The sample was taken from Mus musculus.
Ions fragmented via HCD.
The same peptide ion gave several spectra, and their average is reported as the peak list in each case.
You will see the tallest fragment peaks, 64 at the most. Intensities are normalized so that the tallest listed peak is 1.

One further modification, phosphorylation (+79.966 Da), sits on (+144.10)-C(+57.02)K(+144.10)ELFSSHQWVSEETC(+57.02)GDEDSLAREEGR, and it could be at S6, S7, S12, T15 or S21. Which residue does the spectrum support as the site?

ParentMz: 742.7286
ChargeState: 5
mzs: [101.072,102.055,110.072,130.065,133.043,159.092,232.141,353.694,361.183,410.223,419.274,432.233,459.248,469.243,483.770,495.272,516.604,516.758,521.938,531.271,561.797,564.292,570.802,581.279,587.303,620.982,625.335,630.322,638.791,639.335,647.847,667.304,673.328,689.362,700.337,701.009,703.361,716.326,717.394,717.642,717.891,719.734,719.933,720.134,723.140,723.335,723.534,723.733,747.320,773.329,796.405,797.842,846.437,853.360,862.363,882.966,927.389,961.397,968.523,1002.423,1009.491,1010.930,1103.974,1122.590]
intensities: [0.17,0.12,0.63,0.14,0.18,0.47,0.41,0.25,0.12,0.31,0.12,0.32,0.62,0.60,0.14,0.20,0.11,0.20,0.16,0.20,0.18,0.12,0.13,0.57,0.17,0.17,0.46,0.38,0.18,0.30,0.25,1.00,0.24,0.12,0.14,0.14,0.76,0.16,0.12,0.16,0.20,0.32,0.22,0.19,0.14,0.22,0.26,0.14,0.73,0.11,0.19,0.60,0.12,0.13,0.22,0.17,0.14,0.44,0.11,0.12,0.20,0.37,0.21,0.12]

The location is S12: (+144.10)-C(+57.02)K(+144.10)ELFSSHQWVS(+79.97)EETC(+57.02)GDEDSLAREEGR. The assignment to S12 agrees with y14++ at 797.842 and y15++ at 862.363, while the assignment to T15 does not. Take b9+++ at 469.243, b8++ at 639.335 and b9++ at 703.361: this evidence fits S12 and not S7. Take b9+++ at 469.243, b8++ at 639.335 and b9++ at 703.361: this evidence fits S12 and not S6.

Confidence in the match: 0.85
Other contenders: (+144.10)-C(+57.02)K(+144.10)ELFSSHQWVSEET(+79.97)C(+57.02)GDEDSLAREEGR	0.10
Marked peaks (best match): 232.141 y2, 361.183 y3, 459.248 y8++, 516.758 y9++, 581.279 y10++, 638.791 y11++, 667.304 y12++, 747.320 y13++, 797.842 y14++, 862.363 y15++, 353.694 b3++, 483.770 b5++, 570.802 b7++, 639.335 b8++, 703.361 b9++, 469.243 b9+++, 796.405 b10++, 531.271 b10+++, 564.292 b11+++, 700.337 y6-NH3, 853.360 y15-H2O++, 961.397 y17-H3PO4++, 1010.930 y18-H3PO4++, 1103.974 y19-H3PO4++, 1122.590 b7-H2O, 561.797 b7-H2O++, 630.322 b8-H2O++, 1009.491 b14-H3PO4++, 723.140 p-H3PO4^5, 101.072 immonium Q, 102.055 immonium E, 110.072 immonium H, 133.043 immonium C(cam), 159.092 immonium W, 723.335 p-H3PO4^5 isotope, 723.534 p-H3PO4^5 2nd isotope, 723.733 p-H3PO4^5 3rd isotope